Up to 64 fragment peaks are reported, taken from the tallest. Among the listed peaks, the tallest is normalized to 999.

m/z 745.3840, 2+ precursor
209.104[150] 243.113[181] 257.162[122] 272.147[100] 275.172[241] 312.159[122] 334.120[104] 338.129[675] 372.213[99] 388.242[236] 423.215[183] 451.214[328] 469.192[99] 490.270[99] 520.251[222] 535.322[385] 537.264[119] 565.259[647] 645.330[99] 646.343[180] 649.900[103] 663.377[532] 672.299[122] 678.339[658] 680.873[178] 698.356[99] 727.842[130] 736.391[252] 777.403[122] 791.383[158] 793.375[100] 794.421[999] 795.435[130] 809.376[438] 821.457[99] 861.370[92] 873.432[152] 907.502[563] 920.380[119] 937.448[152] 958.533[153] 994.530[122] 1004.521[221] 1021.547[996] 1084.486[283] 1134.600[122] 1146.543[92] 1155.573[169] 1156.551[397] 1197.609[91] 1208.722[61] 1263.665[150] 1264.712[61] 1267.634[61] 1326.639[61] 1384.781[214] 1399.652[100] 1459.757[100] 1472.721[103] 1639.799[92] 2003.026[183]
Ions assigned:
mz,ion
257.16,y2-18
275.17,y2
338.13,b3-18
451.21,b4-18
520.25,int. LMQF
535.32,y4
565.26,b5-18
646.34,y5-17
663.38,y5
678.34,b6-18
680.87,y11^2
698.36,int. PELNLM
736.39,parent-18^2
777.40,y6-17
794.42,y6
795.44,y6 13C
809.38,b7-18
907.50,y7
937.45,b8-18
1004.52,y8-17
1021.55,y8
1084.49,b9-18
1134.60,y9
1197.61,b10-18
1263.67,y10
1326.64,b11-17
Match: EPELNLMQFLQK
Estimated probability: 0.99
Chemical formula: C67H108N16O20S; Precursor error: -7.5 ppm; Bonds covered: 9 of 11; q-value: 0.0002; Order not fixed by the main ion series: F9-L10, Q11-K12

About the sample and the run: Sample source (organism): Klebsiella pneumoniae subsp. pneumoniae KP5-1. For digestion, trypsin was used. Run on TripleTOF 5600.